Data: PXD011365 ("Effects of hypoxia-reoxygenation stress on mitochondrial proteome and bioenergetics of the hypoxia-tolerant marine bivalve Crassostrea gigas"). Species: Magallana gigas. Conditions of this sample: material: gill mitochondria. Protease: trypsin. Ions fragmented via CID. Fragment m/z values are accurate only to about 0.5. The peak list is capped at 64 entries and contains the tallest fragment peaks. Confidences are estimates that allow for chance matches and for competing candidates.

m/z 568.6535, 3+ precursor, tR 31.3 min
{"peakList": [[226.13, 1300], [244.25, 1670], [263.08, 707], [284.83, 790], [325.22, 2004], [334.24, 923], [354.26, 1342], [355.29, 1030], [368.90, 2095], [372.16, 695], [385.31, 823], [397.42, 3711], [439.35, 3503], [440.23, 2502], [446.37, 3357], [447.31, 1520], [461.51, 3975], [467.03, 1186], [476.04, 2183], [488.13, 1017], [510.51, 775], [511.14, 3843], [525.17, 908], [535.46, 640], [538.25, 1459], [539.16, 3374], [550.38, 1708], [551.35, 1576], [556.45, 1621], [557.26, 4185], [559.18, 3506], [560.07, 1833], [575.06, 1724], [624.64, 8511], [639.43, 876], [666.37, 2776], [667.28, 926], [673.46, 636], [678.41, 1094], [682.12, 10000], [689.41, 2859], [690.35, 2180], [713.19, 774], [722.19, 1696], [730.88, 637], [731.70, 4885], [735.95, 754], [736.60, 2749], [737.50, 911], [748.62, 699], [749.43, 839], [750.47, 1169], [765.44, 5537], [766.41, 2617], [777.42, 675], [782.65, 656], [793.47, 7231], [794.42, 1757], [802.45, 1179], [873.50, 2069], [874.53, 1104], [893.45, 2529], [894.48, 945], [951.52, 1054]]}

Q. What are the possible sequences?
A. QNVDVQVKGPAPVQPK
Confidence: 99%
Other possibilities: none close

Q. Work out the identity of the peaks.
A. {"y2+ +PK": 244.25, "y3+ +Q": 372.16, "y5++ +PV": 284.83, "y6+ +A": 639.43, "y7+ +P": 736.60, "y7++": 368.90, "y8+ +G": 793.47, "y8++": 397.42, "y9++ +K": 461.51, "y10++ +V": 511.14, "y11++ +Q": 575.06, "y12++ +V": 624.64, "y13++ +D": 682.12, "y14++ +V": 731.70, "y14+++": 488.13, "b5+": 556.45, "b14++": 730.88, "y3-H2O+": 354.26, "y5-H2O+": 550.38, "b3-NH3+": 325.22, "b5-H2O+": 538.25, "b6-H2O+": 666.37, "b7-H2O+": 765.44, "y2-H2O+ or b2-NH3+": 226.13, "b6-H2O+ 13C": 667.28, "y7+ 13C": 737.50, "y8+ 13C": 794.42}